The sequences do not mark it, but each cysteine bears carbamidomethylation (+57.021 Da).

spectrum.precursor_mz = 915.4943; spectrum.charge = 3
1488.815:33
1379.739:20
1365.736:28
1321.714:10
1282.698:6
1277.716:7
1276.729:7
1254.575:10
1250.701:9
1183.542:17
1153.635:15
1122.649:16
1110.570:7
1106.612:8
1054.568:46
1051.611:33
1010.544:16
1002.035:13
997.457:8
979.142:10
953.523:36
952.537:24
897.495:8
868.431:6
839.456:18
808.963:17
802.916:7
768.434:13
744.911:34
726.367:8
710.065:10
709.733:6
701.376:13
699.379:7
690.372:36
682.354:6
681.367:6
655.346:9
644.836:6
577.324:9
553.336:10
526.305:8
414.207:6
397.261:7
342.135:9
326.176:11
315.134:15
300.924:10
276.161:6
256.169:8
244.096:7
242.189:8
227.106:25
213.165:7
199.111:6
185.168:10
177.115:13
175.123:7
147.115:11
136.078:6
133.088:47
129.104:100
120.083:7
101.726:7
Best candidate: AAIFDAHLLVAQDPEVTGQIEEHIK
How sure: 0.99
PTMs: none
Calculated monoisotopic mass: 2743.4181 Da
Error: +15.6 ppm
Share of listed intensity explained: 56%
Backbone bonds with an ion: 17 of 24
Residues whose order the peaks leave open: A1-I3, F4-H7, G18-Q19, H23-I24
Fragment matches:
120.083: immonium F
129.104: y1-H2O
147.115: y1
242.189: y2-H2O
256.169: b3
315.134: internal AQD
326.176: internal PEV
342.135: internal DPE
397.261: y3
414.207: internal VAQD
526.305: y4
577.324: y10 2+
655.346: y5
681.367: y12-H2O 2+
690.372: y12 2+
726.367: b7
768.434: y6
802.916: y14-H2O 2+
839.456: b8
952.537: b9
953.523: y8
1051.611: b10
1054.568: y9
1122.649: b11
1153.635: y10
1250.701: b12
1282.698: y11
1365.736: b13
1379.739: y12

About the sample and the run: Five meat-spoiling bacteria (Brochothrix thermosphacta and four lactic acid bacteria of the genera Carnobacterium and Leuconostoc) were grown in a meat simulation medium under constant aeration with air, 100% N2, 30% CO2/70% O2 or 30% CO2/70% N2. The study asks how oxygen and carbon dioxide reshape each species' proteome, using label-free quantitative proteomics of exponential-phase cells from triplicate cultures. Sample details: material: bacterial cells; medium: meat simulation medium; time: exponential growth phase. The digest was prepared with trypsin. Recorded with HCD fragmentation (instrument: Q Exactive HF-X).